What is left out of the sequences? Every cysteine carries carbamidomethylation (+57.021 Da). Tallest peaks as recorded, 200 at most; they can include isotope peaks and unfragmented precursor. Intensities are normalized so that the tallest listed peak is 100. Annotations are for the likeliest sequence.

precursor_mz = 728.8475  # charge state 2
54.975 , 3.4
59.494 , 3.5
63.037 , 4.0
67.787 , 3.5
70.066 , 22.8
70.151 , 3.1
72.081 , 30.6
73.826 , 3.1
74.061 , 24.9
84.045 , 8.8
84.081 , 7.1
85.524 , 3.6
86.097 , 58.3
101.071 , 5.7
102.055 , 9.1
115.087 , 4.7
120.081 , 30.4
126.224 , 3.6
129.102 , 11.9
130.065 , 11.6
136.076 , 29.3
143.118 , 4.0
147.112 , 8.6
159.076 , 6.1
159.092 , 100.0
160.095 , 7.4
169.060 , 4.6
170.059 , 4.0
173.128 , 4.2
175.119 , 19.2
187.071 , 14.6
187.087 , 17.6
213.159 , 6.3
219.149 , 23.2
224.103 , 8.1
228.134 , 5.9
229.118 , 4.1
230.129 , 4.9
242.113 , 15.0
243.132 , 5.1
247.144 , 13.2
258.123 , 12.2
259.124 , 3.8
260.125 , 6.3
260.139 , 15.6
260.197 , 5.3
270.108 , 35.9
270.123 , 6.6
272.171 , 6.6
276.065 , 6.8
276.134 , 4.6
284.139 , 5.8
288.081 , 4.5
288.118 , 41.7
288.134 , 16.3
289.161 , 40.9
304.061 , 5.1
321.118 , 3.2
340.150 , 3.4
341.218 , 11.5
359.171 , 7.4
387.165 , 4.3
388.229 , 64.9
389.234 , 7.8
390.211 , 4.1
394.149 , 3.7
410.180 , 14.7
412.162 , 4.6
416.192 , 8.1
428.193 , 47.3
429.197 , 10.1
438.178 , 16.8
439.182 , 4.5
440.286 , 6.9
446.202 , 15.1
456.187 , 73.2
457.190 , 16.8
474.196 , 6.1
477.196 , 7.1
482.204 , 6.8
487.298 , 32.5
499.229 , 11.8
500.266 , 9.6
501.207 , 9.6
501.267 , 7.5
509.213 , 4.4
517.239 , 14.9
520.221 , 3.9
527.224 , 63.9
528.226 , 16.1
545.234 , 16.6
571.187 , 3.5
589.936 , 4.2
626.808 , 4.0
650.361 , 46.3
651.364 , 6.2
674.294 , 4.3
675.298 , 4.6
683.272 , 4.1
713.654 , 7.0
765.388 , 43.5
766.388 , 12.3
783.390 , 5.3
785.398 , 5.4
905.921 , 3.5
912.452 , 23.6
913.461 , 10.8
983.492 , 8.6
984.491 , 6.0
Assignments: y1 +R 175.119; y2 +N 289.161; y3 +V 388.229; y4 +V 487.298; y5 +Y 650.361; y6 +D 765.388; y7 +F 912.452; y8 +A 983.492; b2 +EG 187.071; b3 +T 288.118; b4 +W 474.196; b5 +A 545.234; y10-H2O^2+ 626.808; b2-H2O 169.060; b3-H2O 270.108; b4-H2O 456.187; b5-H2O 527.224; b6-H2O 674.294; a1 102.055; a2 159.076; a3 260.125; a4 446.202; a5 517.239; internal-WA-CO 230.129; internal-WA 258.123; internal-TW-CO 260.139; internal-TW-H2O 270.123; internal-TW 288.134; internal-TWA 359.171; internal-GTWA 416.192; internal-WAFD 520.221; Imm-V 72.081; Imm-T 74.061; Imm-E-H2O 84.045; Imm-F 120.081; Imm-Y 136.076; Imm-W 159.092; Imm-W isotope 160.095; internal-WA isotope 259.124; y3 isotope 389.234; b4-H2O isotope 457.190; b5-H2O isotope 528.226; y5 isotope 651.364; y6 isotope 766.388; y7 isotope 913.461; y8 isotope 984.491
Possible sequences:
* EGTWAFDYVVNR	very strong
Molecular formula: C67H93N17O20
Error: +1.5 ppm
Intensity explained: 65%
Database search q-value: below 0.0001
Source protein: Glycogen debranching enzyme (CNAG_04879, J9VS96)
Protein positions: 1022-1033
Measured neutral mass: 1455.680 Da

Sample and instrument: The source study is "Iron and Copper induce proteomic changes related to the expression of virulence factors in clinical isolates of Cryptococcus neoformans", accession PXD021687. In terms of species, the sample is from Cryptococcus neoformans VNI. Recorded for this sample: strain: clinical isolate 2807 (VNI); material: cytoplasmic protein extract of yeast cells; medium: minimal medium. The proteins had been digested by trypsin. The mass spectrometer used for acquisition was Q Exactive HF.